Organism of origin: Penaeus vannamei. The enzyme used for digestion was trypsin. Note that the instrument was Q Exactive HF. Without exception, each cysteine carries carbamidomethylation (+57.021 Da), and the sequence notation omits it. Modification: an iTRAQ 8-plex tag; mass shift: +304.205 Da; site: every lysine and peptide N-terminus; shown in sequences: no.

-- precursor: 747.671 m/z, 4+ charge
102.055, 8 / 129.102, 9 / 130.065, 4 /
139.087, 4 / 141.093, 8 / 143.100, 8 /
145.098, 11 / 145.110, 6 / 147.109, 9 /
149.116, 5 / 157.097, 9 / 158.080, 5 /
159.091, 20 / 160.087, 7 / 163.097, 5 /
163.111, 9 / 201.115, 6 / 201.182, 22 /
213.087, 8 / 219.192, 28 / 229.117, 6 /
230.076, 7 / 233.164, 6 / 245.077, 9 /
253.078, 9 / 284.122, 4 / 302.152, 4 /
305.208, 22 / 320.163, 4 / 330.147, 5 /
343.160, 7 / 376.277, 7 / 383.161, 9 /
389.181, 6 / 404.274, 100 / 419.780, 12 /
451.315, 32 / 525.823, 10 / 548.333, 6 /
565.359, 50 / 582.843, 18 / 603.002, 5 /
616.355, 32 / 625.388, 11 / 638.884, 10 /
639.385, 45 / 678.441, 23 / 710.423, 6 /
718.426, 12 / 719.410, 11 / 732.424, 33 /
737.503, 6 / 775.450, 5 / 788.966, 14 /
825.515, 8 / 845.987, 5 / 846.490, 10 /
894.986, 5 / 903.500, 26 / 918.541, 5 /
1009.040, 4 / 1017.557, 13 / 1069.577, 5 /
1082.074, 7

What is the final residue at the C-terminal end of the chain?
Lysine (K)

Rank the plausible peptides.
* KTPDNLWLNDLDEFLNK | 99%

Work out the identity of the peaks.
Imm-E = 102.055 | Imm-W = 159.091 | PD internal = 213.087 | DL internal = 229.117 | DN internal = 230.076 | DE internal = 245.077 | DNL internal = 343.160 | b(2) 2+ = 419.780 | y(1) = 451.315 | b(4) 2+ = 525.823 | y(2)-NH3 = 548.333 | y(2) = 565.359 | b(5) 2+ = 582.843 | b(6) 2+ = 639.385 | y(3) = 678.441 | b(7) 2+ = 732.424 | b(1) = 737.503 | b(8) 2+ = 788.966 | y(4) = 825.515 | b(9) 2+ = 845.987 | b(9) 2+ isotope = 846.490 | b(10)-NH3 2+ = 894.986 | b(10) 2+ = 903.500 | b(12)-NH3 2+ = 1009.040 | b(12) 2+ = 1017.557 | y(6) = 1069.577 | b(13) 2+ = 1082.074

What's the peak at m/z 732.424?
It is b(7) 2+ at m/z 732.424: the first 7 residues (KTPDNLW), charge 2+.

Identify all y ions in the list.
y1, y2, y3, y4 and y6.

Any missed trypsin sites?
The enzyme failed to cut after K1, giving a count of 1.